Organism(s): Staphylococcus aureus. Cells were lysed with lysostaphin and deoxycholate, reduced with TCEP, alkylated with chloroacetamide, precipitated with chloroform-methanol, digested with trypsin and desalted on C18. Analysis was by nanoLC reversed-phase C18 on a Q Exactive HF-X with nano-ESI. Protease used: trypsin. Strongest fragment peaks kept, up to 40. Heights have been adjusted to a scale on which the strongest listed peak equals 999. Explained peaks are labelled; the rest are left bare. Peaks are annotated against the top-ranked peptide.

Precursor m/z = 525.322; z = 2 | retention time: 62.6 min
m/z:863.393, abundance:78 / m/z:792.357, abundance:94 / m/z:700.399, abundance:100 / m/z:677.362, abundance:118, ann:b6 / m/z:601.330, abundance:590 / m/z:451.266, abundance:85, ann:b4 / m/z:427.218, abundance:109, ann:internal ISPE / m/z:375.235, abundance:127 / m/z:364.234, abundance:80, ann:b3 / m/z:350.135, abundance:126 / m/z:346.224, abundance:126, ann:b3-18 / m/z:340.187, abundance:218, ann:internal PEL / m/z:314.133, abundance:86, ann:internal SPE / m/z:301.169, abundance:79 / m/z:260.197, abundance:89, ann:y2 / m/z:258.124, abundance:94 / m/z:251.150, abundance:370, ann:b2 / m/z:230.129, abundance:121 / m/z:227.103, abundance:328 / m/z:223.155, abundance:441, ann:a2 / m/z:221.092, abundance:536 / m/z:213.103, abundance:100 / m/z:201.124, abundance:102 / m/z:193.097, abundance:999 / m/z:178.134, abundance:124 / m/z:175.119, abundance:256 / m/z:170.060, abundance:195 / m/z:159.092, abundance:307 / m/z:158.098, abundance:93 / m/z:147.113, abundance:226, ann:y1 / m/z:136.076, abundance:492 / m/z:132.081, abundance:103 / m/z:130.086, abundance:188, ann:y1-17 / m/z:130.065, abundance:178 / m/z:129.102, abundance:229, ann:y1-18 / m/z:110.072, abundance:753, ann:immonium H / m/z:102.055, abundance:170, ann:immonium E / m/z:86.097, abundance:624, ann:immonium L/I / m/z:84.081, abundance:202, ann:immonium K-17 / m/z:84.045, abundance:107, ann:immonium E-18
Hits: {"HLISPELIK": "99%"}
Modified residues: none | Elemental formula: C49H84N12O13 | Calculated mass: 1048.6281 Da | Matched intensity: 45% | From protein: Protein-arginine kinase (mcsB, P65205) | Organism: Staphylococcus aureus
Likely interfering peptide: GYEVPELSR (2+, m/z 525.27): y1 175.119, b2 221.092, b3 350.135, y3 375.235, y5 601.330, y6 700.399